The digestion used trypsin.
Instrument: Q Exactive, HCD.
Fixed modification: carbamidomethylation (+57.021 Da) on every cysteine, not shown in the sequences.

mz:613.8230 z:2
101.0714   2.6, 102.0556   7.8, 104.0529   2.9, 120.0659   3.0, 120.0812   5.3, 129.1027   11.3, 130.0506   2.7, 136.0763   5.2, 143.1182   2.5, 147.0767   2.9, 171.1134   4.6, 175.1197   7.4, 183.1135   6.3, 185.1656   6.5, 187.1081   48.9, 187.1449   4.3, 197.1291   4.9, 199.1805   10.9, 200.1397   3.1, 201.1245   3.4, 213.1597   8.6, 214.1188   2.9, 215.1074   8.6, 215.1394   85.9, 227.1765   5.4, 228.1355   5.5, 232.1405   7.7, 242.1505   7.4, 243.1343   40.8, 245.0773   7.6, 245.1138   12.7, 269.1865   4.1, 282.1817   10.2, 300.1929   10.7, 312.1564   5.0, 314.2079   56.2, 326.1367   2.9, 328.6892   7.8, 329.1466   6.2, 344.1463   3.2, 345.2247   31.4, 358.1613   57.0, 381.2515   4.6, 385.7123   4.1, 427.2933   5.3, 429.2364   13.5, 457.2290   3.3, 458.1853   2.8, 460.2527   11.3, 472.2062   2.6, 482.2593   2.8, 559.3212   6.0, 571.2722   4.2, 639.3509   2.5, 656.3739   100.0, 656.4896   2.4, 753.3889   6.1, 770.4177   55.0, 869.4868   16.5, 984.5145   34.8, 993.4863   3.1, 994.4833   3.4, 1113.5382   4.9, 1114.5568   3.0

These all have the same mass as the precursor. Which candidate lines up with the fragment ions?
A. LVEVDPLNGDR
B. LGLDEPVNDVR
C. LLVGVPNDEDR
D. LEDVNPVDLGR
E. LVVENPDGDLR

LEDVNPVDLGR, candidate D.

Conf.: 99%
Fragment ions: y6 (656.3739); a2 (215.1394); b3 (358.1613); y7 (770.4177); b2 (243.1343); y9 (984.5145); y3 (345.2247); y8 (869.4868); a4 (429.2364); y4 (460.2527); Imm-E (102.0556); y6²⁺ (328.6892); y2 (232.1405); int(ED) (245.0773); y1 (175.1197); int(DVN) (329.1466); y7-NH3 (753.3889); y5 (559.3212); int(PVD) (312.1564); int(PV) (197.1291); int(LG) (171.1134); b5 (571.2722); y7²⁺ (385.7123); b4 (457.2290); int(EDV) (344.1463); int(VN) (214.1188); int(EDV-H2O) (326.1367); int(EDVN) (458.1853); int(PVDLG) (482.2593); y6-NH3 (639.3509); int(LG-CO) (143.1182)